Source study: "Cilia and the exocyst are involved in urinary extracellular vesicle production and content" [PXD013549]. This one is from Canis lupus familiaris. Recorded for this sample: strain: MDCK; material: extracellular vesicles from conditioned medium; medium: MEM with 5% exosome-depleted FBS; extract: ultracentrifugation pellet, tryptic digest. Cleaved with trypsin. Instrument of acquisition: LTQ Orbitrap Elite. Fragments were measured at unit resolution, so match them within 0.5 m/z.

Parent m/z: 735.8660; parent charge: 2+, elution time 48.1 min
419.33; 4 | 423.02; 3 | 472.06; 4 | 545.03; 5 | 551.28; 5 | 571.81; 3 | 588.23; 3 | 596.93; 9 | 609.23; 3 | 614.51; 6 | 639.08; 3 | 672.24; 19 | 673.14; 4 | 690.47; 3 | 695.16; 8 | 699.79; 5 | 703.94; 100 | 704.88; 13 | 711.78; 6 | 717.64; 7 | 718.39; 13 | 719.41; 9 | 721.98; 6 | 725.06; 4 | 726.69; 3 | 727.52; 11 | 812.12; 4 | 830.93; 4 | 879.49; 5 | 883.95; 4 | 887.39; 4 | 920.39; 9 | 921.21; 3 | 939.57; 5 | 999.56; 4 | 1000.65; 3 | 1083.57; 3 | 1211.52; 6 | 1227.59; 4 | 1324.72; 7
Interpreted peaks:
y4 551.28
y8 999.56
y10 +VE 1227.59
y10²⁺ 614.51
b6 672.24
b8 +TM[+15.9949] 920.39
b9 +Y 1083.57
b10 +Q 1211.52
b11 +I 1324.72
b6 13C 673.14
b8 13C 921.21
Proposed peptides:
1) SRVEAETM[+15.9949]YQIK	0.99
Modified residues: oxidation on M8; Elemental formula: C62H103N17O22S; Calculated mass: 1469.7184 Da; Error: -0.7 ppm; Cleavages seen: 7 of 11; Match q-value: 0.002; Precursor neutral mass: 1469.717 Da; Residues the ladder does not order: S1-R2, V3-E4, A5-E6, T7-M8